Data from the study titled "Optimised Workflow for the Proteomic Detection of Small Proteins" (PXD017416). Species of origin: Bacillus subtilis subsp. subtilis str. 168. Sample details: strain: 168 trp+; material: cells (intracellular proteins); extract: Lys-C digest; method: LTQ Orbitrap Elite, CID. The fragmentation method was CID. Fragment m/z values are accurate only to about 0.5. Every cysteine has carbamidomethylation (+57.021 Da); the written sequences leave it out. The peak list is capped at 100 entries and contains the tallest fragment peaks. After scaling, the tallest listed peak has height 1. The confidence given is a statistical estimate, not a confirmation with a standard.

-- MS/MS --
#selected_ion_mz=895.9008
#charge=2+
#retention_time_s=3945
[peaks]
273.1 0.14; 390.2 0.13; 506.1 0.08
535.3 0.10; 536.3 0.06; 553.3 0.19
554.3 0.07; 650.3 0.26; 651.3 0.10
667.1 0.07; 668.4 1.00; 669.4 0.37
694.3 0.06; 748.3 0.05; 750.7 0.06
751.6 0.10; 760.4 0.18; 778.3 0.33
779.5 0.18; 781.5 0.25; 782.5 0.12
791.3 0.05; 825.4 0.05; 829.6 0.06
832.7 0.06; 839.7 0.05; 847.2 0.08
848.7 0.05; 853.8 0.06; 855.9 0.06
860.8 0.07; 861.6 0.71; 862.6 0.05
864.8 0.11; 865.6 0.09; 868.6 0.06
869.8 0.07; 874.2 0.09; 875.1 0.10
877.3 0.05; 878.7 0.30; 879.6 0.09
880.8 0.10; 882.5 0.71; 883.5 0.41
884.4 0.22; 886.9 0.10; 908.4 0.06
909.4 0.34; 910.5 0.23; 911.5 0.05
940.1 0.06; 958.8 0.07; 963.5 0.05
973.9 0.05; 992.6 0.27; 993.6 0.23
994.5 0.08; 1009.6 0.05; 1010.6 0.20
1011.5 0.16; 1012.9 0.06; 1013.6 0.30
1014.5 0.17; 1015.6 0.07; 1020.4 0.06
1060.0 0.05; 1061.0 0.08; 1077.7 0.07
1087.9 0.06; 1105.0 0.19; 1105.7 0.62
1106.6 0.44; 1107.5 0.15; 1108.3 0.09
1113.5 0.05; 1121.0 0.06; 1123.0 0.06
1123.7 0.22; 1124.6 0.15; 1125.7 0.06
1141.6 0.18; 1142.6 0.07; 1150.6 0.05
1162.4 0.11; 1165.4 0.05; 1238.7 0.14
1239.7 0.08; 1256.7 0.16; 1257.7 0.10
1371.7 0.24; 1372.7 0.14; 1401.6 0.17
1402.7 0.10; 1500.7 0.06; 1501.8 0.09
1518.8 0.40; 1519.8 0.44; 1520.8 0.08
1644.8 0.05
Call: (+26)-VFFDDQMTIDYNEK (good)
Mass error: +0.1 ppm | Backbone bonds with an ion: 11 of 13 | Protein match: Uncharacterized protein YqkB (yqkB, P54565) | Location: 72-85 | Organism: Bacillus subtilis | Residues the ladder does not order: V1-F2, N12-E13
Marked peaks: 273.1 (b2); 390.2 (y3); 535.3 (b4 or y4-H2O); 553.3 (y4); 554.3 (y4 M+1); 650.3 (b5); 668.4 (y5); 669.4 (y5 M+1); 760.4 (b6-H2O); 778.3 (b6); 779.5 (b6 M+1); 781.5 (y6); 782.5 (y6 M+1); 882.5 (y7); 883.5 (y7 M+1); 886.9 (precursor-H2O^2+); 909.4 (b7); 910.5 (b7 M+1); 992.6 (b8-H2O); 1010.6 (b8); 1013.6 (y8); 1014.5 (y8 M+1); 1105.7 (b9-H2O); 1106.6 (b9-H2O M+1); 1141.6 (y9); 1142.6 (y9 M+1); 1238.7 (b10); 1239.7 (b10 M+1); 1256.7 (y10); 1257.7 (y10 M+1); 1371.7 (y11); 1372.7 (y11 M+1); 1401.6 (b11); 1402.7 (b11 M+1); 1500.7 (y12-H2O); 1501.8 (y12-NH3); 1518.8 (y12); 1519.8 (y12 M+1); 1644.8 (b13)